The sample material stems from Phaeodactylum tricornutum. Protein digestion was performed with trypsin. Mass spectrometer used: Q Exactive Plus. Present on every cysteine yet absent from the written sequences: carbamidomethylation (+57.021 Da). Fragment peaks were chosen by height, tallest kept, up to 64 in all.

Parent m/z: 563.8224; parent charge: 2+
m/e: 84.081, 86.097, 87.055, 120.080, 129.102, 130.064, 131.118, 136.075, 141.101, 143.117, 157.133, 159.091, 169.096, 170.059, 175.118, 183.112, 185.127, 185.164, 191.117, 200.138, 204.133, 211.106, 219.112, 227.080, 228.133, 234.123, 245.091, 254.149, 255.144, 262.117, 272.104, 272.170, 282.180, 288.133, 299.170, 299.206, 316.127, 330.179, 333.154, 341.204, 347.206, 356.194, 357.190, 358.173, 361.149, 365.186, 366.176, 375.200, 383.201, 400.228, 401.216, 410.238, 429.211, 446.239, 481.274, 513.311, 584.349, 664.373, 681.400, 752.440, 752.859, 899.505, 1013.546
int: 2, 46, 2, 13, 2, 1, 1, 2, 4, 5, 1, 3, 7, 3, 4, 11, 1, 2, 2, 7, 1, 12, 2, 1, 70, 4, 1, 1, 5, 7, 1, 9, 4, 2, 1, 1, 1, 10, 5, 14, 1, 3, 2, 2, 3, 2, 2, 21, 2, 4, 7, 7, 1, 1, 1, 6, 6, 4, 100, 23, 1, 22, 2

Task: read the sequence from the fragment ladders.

Precursor m/z = 563.8224, charge = 2+, neutral mass = 1125.630 Da.

The y ladder begins at 19.018 (water plus a proton) and is read from the C-terminus:
y1 175.118: +156.100 = R
y2 272.170: +97.052 = P
y3 400.228: +128.058 = Q
y4 513.311: +113.083 = L/I
y5 584.349: +71.038 = A
y6 681.400: +97.051 = P
y7 752.440: +71.040 = A
y8 899.505: +147.065 = F
y9 1013.546: +114.041 = N
Subtract the last y ion from the whole peptide (MH+): 113.09 = L/I

From a start of one proton (1.007), the b ions read from the N-terminal end:
b2 228.133: +227.126 = a gap (could be A + R, or L/I + N, or Q + V, in either order)
b3 375.200: +147.067 = F
b4 446.239: +71.039 = A

The assignment is LNFAPAIQPR, and calculation gives its mass as 1125.629 Da. Caveat: nothing in these steps tells L from I.

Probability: 0.99
Peak annotations: {"imm. L/I": 86.10, "imm. N": 87.06, "imm. F": 120.08, "int(AP-CO)": 141.10, "int(AI-CO)": 157.13, "int(AP)": 169.10, "y1": 175.12, "int(AI)": 185.13, "int(FA-CO)": 191.12, "a2": 200.14, "b2-NH3": 211.11, "int(FA)": 219.11, "b2": 228.13, "int(NF-CO)": 234.12, "y2-NH3": 255.14, "int(NF)": 262.12, "y2": 272.17, "int(PAI)": 282.18, "int(NFA)": 333.15, "y6++": 341.20, "a3": 347.21, "b3-H2O": 357.19, "b3-NH3": 358.17, "b3": 375.20, "y3-NH3": 383.20, "y3": 400.23, "int(PAIQ)": 410.24, "b4-NH3": 429.21, "b4": 446.24, "y4": 513.31, "y5": 584.35, "y6-NH3": 664.37, "y6": 681.40, "y7": 752.44, "y8": 899.51, "y9": 1013.55}